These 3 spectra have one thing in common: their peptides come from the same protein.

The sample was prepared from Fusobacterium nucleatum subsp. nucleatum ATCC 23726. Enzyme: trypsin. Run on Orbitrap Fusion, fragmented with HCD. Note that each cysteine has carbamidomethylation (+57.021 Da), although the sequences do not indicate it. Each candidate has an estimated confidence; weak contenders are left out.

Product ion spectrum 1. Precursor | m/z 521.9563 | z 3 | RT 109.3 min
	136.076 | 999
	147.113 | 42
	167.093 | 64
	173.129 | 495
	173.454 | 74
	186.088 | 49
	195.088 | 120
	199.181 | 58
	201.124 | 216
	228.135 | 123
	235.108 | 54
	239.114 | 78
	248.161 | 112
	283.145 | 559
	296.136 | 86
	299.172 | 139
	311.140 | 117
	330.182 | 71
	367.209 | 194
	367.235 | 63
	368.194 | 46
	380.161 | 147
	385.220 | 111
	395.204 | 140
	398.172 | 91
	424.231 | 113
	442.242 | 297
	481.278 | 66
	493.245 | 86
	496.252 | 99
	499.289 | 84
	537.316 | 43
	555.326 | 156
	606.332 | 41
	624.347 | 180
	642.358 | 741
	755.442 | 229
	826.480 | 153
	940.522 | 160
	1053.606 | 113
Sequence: YFSILNAISIGHTK
Confidence in the match: 0.99
Fragment matches:
136.076  Y immonium
642.358  y(6)
283.145  a(2)
173.129  int. SI-CO
442.242  y(4)
755.442  y(7)
201.124  int. SI
367.209  y(3)-H2O
624.347  b(5)
940.522  y(9)
555.326  y(5)
826.480  y(8)
380.161  b(3)-H2O
395.204  int. SIGH
299.172  int. LNA
228.135  int. LN
195.088  int. GH
311.140  b(2)
424.231  y(4)-H2O
1053.606  y(10)
248.161  y(2)
385.220  y(3)
398.172  b(3)
493.245  b(4)-H2O
296.136  int. GHT
239.114  int. HT
167.093  int. GH-CO
235.108  int. FS
186.088  int. NA
368.194  y(3)-NH3
537.316  y(5)-H2O
147.113  y(1)
606.332  b(5)-H2O

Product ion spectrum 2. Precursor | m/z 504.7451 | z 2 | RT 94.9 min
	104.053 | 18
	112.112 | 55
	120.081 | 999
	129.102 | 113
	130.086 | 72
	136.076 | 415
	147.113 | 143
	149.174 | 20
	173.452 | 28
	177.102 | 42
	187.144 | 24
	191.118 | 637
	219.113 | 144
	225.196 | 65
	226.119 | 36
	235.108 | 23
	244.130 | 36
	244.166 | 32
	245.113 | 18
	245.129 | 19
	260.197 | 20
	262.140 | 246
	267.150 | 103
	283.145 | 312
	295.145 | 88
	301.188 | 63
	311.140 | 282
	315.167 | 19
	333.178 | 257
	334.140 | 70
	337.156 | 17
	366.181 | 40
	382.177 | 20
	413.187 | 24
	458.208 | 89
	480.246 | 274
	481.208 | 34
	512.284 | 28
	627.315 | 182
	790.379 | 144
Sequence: AFYFFADK
Confidence in the match: 0.99
Fragment matches:
120.081  F immonium
191.118  a(2)
136.076  Y immonium
283.145  int. FY-CO
311.140  int. FY
480.246  y(4)
333.178  y(3)
262.140  y(2)
627.315  y(5)
219.113  b(2)
790.379  y(6)
147.113  y(1)
129.102  y(1)-H2O
267.150  int. FF-CO
458.208  int. FYF
295.145  int. FF
130.086  y(1)-NH3
334.140  int. FAD
366.181  int. FFA
244.130  y(2)-H2O
481.208  int. FFAD
382.177  b(3)
315.167  y(3)-H2O
245.113  y(2)-NH3

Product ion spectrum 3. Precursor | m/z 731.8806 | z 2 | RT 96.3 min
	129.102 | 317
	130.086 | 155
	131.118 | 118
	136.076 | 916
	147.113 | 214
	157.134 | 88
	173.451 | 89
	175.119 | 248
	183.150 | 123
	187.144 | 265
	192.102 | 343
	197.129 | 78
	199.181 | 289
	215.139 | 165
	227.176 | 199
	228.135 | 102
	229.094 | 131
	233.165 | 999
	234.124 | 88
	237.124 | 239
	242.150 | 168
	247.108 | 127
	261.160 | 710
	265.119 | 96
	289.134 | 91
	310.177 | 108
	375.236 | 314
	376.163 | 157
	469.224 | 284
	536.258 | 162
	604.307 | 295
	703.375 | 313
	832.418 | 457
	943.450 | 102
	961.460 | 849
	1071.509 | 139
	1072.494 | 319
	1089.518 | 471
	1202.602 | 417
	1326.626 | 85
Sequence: FLLQEEVNDLSR
Confidence in the match: 0.99
Fragment matches:
233.165  a(2)
961.460  y(8)
261.160  b(2)
1089.518  y(9)
832.418  y(7)
1202.602  y(10)
1072.494  y(9)-NH3
375.236  y(3)
703.375  y(6)
604.307  y(5)
199.181  int. LL-CO
175.119  y(1)
227.176  int. LL
242.150  int. LQ
536.258  y(9)-H2O++
1071.509  b(9)-NH3
943.450  y(8)-H2O

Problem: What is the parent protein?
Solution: ATPase (HMPREF0397_1698, D5RER3).

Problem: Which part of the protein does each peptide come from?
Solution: AFYFFADK (47-54), FLLQEEVNDLSR (232-243), YFSILNAISIGHTK (244-257).

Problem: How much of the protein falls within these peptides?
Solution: Out of 454 residues, 34; that is 7%.